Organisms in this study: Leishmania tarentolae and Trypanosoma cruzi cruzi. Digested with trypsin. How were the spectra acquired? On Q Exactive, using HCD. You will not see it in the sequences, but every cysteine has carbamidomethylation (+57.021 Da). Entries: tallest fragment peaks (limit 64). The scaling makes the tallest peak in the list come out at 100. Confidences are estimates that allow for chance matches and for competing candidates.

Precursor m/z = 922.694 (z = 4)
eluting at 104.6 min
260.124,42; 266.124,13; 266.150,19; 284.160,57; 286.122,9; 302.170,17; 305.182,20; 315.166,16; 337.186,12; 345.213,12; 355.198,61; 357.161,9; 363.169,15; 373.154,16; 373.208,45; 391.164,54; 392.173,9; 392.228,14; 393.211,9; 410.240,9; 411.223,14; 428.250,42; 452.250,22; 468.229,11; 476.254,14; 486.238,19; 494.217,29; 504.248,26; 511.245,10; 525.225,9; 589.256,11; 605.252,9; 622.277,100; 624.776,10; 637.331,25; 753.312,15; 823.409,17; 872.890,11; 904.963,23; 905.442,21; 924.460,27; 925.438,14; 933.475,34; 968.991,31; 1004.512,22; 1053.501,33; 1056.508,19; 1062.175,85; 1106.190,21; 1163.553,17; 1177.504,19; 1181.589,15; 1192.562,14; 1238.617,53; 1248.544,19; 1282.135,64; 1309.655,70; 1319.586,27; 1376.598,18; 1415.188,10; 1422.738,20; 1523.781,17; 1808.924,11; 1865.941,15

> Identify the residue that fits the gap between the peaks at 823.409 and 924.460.
The gap is 101.051, which matches threonine (T), residue mass 101.048.

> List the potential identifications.
ISTAMPGAMHQPGESGQAAGPSTTIAGKETWGQFSAK - 99%

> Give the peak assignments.
622.28 (int PGAMHQ), 1062.18 (y32^3+), 1309.66 (y12), 1282.14 (y26^2+), 355.20 (b4-H2O), 284.16 (b3-H2O), 391.16 (int STAM), 1238.62 (y11), 373.21 (b4), 260.12 (int STA), 933.48 (y18^2+), 1053.50 (y9), 968.99 (y19^2+), 494.22 (int MHQP), 924.46 (y8), 504.25 (b5), 637.33 (y6), 904.96 (y17^2+), 452.25 (y4), 1004.51 (y20^2+), 305.18 (y3), 1422.74 (y13), 486.24 (b5-H2O), 302.17 (b3), 823.41 (y7), 1523.78 (y14), 315.17 (int GKE), 1865.94 (y18), 363.17 (int QFS), 1181.59 (y10), 476.25 (a5), 266.12 (int HQ), 345.21 (a4), 1808.92 (y17), 286.12 (int MPG), 357.16 (int AMPG)